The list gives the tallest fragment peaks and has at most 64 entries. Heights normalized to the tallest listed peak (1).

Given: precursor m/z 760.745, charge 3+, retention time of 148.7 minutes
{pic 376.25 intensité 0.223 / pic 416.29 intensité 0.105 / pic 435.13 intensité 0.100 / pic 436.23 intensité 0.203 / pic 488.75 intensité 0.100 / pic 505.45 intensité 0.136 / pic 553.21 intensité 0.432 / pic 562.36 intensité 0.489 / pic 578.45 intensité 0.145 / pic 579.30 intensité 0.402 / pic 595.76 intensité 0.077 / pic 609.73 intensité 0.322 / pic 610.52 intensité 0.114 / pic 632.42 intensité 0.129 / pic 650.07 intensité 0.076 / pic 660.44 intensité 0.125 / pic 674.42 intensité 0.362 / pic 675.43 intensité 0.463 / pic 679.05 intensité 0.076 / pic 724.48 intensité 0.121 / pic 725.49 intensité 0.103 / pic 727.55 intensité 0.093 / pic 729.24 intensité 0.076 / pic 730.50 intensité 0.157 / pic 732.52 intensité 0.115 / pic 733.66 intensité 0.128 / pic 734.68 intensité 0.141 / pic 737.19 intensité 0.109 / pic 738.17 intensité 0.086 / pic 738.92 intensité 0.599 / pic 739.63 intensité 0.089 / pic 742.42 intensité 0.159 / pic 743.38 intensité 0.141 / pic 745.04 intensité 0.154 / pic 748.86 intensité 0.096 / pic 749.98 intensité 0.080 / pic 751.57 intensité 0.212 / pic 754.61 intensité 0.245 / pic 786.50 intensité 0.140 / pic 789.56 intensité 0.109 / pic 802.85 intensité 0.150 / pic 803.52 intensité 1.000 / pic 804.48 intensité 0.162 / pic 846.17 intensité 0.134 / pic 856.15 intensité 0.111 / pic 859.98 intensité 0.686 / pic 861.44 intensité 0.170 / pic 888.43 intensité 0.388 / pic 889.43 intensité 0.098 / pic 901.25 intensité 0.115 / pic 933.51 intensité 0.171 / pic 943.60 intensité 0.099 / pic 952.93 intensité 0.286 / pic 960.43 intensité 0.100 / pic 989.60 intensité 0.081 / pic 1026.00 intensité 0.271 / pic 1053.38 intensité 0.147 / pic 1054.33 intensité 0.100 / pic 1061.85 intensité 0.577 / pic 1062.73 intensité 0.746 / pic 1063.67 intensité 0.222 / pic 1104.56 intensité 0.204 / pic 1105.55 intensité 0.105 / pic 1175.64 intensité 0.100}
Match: [+229.1629]-MEK[+229.1629]EEIEEELGEK[+229.1629], confident, 99%
PTMs: a TMT 6/10/11-plex tag on the N-terminus, a TMT 6/10/11-plex tag on K3 and a TMT 6/10/11-plex tag on K13; Chemical formula: C90[13C]12H169N18[15N]3O34S; Calculated mass: 2279.2175 Da; Matched intensity: 53%; Backbone bonds with an ion: 10 of 12; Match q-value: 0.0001; Observed mass: 2279.213 Da; Order taken from the database: E2-E4
Fragment assignments: {"803.52": "b9++", "1062.73": "y7+", "859.98": "b10++", "738.92": "b8++", "562.36": "y3+", "675.43": "y4+", "553.21": "b5++", "888.43": "b11++", "674.42": "b7++", "609.73": "b6++", "952.93": "b12++", "376.25": "y1+", "1063.67": "y7+ isotope", "933.51": "y6+", "804.48": "y5+", "786.50": "y5-H2O+", "505.45": "y2+", "960.43": "y12++", "488.75": "b4++", "1175.64": "y8+"}

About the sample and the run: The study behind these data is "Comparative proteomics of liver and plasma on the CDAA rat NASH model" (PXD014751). Sample source (organism): Rattus norvegicus. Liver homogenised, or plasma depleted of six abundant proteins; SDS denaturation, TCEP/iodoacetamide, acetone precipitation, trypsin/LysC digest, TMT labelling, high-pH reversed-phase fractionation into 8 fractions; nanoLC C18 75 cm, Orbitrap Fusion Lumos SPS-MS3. Sample conditions: strain: Han Wistar (RjHan:WI); time: 12 weeks on diet; diet: CDAA and CSAA animals mixed in one TMT plex. Cleaved with trypsin. Spectra were recorded on Orbitrap Fusion Lumos using CID fragmentation. Fragment tolerance: 0.5 m/z.